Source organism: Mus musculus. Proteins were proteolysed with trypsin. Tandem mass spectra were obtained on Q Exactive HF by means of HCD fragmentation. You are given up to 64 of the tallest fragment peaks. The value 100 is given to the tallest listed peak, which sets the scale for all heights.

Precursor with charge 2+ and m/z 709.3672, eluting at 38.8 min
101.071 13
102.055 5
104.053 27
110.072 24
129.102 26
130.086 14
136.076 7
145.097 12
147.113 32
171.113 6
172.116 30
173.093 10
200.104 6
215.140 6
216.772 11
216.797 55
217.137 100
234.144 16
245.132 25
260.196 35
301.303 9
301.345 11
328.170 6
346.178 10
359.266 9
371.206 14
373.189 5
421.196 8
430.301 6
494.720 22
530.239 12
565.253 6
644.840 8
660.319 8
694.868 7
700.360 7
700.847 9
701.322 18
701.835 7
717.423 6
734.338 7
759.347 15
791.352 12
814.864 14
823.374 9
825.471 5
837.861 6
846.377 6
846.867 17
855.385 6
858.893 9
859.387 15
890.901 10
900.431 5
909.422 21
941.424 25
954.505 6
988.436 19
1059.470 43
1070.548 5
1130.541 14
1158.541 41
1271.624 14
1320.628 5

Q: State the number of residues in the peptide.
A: A total of 13 residues.

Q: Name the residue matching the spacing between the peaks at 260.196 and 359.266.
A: The spacing comes out at 99.070. That corresponds to valine (V), residue mass 99.068.

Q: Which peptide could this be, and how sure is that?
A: RSENVDSAEAVLK
Est. probability: 99%

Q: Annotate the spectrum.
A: y1 +K = 147.11; y2 +L = 260.20; y3 +V = 359.27; y4 +A = 430.30; b6 = 701.32; b8 +SA = 859.39; b9 +E = 988.44; b9 2+ = 494.72; b10 +A = 1059.47; b10 2+ = 530.24; b11 +V = 1158.54; b12 +L = 1271.62; y1-H2O = 129.10; y1-NH3 = 130.09; b8-H2O 2+ = 421.20; a11 = 1130.54; precursor-H2O 2+ = 700.36; Imm-E = 102.06
Likely also present: MLTAQDM(ox)SYDEARNLHSK [z=3] - y2 = 234.14; b2 = 245.13; b3 = 346.18; y3 = 371.21; y7 = 825.47; y8 = 954.51